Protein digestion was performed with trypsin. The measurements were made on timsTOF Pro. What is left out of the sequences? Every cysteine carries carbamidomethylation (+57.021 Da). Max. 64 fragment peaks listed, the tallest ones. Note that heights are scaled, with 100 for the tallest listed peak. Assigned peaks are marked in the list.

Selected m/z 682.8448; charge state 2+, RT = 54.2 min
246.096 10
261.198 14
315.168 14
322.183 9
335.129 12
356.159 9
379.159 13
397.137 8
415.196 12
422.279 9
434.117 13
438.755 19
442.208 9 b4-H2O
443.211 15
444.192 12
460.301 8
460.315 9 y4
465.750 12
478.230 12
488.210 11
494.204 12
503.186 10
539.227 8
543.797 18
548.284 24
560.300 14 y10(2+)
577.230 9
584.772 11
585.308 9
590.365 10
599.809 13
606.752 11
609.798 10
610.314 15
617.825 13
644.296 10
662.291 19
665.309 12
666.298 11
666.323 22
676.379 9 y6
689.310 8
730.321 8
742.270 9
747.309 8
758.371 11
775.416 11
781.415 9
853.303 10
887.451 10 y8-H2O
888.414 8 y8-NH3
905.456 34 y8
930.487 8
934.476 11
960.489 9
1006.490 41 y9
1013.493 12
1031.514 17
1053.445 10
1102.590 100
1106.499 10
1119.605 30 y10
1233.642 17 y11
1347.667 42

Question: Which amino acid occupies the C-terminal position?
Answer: K, that is, lysine.

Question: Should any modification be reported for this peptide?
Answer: No modification to report.

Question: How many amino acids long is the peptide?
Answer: Residues: 12.

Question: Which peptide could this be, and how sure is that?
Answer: MNLTDNSESILK
Match confidence: very high, 99%